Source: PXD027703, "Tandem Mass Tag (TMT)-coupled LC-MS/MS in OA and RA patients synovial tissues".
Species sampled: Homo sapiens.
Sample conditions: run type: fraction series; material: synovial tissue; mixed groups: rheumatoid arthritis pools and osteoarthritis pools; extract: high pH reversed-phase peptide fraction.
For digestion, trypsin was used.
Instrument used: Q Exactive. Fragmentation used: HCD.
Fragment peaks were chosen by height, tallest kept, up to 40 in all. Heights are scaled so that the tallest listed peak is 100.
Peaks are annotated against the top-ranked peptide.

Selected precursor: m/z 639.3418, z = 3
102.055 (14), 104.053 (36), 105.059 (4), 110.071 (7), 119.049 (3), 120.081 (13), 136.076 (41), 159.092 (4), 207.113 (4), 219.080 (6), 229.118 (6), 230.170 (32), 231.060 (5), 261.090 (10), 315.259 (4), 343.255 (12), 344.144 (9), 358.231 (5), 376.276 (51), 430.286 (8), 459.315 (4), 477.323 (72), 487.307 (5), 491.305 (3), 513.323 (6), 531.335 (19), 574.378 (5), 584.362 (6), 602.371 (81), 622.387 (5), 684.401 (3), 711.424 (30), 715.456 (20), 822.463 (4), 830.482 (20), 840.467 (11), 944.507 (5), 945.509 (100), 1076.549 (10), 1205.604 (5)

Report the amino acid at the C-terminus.
Lysine, written K.

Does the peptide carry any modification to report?
The answer is yes: a TMT 6/10/11-plex tag on the N-terminus and a TMT 6/10/11-plex tag on K13.

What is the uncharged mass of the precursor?
Using (m/z − 1.00728) × 3, the mass is 1915.004 Da.

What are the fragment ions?
imm E at 102.055, imm M at 104.053, imm Y at 136.076, internal-ID at 229.118, intact tag at 230.170, internal-DD at 231.060, internal-ME at 261.090, a1 at 315.259, b1 at 343.255, internal-IDD at 344.144, y1 at 376.276, b2 at 430.286, y2-H2O at 459.315, y2 at 477.323, b3-H2O at 513.323, b3 at 531.335, a4 at 574.378, b4-H2O at 584.362, b4 at 602.371, y4 at 711.424, b5 at 715.456, y5-H2O at 822.463, b6 at 830.482, y5 at 840.467, b7 at 945.509, b8 at 1076.549

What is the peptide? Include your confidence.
{"(+229.16)-ISTAIDDMEAYTK(+229.16)": "near certain"}

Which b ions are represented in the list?
b1, b2, b3, b4, b5, b6, b7 and b8.

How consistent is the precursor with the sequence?
Computed m/z 639.3411, giving +1.1 ppm error.